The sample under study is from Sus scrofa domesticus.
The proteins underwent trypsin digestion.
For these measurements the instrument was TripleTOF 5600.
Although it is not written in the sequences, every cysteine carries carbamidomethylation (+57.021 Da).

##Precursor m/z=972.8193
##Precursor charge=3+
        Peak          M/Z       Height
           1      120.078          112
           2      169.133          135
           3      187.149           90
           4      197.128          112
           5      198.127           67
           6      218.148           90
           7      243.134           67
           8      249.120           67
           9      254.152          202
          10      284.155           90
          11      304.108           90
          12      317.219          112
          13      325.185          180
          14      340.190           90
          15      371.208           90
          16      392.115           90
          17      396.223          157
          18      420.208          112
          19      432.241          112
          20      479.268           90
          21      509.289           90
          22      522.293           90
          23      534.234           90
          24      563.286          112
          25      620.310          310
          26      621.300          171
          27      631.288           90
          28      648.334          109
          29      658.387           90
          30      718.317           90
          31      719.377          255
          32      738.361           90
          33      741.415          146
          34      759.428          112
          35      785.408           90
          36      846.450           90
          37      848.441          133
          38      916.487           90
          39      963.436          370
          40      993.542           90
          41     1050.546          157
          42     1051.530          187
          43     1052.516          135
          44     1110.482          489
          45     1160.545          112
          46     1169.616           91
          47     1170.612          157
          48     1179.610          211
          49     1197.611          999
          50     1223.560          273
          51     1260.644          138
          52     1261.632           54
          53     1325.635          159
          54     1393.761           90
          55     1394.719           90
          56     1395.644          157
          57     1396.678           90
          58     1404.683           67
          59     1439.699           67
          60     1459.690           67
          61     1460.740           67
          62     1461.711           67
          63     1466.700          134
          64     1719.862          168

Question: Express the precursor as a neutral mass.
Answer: Neutral mass = 3 × (m/z − 1.00728) = 2915.436 Da.

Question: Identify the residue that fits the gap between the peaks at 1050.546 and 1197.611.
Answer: Observed difference: 147.065. Matching residue: phenylalanine (F). Residue mass: 147.068.

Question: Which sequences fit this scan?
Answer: KLDSLTTSFGFPVGAATLM[+15.9949]DEVGMDVAK
Confidence: confident, 99%

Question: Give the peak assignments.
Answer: F immonium = 120.08 | int(PV-CO) = 169.13 | int(PV) = 197.13 | y2+ = 218.15 | int(PVG) = 254.15 | y3+ = 317.22 | int(PVGA) = 325.19 | b3-NH3+ = 340.19 | b7-H2O++ = 371.21 | int(M[+15.9949]DE) = 392.12 | int(PVGAA) = 396.22 | y4+ = 432.24 | y5+ = 563.29 | y6+ = 620.31 | b6+ = 658.39 | y7+ = 719.38 | b7-H2O+ = 741.42 | b7+ = 759.43 | b8+ = 846.45 | y9+ = 963.44 | b9+ = 993.54 | b10+ = 1050.55 | y10+ = 1110.48 | a11+ = 1169.62 | b11-H2O+ = 1179.61 | b11+ = 1197.61 | y11+ = 1223.56 | b13+ = 1393.76 | y13+ = 1395.64 | y14+ = 1466.70 | y17+ = 1719.86

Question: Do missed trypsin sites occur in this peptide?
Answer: 1, C-terminal to K1.

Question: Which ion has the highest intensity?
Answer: m/z 1197.611: b11+, the first 11 residues (KLDSLTTSFGF), charge 1+.